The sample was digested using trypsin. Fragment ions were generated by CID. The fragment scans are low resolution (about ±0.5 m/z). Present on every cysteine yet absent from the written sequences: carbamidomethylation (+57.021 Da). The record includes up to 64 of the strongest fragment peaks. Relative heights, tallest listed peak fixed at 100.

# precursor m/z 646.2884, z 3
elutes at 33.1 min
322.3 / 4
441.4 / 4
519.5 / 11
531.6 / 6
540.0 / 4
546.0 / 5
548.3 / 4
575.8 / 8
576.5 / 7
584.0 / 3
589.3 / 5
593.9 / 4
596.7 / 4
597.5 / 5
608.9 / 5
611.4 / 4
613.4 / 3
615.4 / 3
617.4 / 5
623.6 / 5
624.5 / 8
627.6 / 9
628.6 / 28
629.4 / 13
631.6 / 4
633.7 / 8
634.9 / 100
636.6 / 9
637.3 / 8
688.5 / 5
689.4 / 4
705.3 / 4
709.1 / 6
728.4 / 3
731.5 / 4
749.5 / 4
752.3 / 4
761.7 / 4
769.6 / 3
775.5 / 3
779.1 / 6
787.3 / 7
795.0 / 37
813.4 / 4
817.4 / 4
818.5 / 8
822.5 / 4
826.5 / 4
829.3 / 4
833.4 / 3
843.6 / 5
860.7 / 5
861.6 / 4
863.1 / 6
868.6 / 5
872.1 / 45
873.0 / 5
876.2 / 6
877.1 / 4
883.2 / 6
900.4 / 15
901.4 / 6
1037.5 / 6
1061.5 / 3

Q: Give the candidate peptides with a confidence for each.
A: GHGEYNEIHSEQDFFK, 0.99

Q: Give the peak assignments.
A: y3+ = 441.4, y8++ or b9++ = 519.5, b11++ or y15+++ = 627.6, b7+ = 787.3, y6+ = 813.4, y14++ = 872.1, y7+ or b8+ = 900.4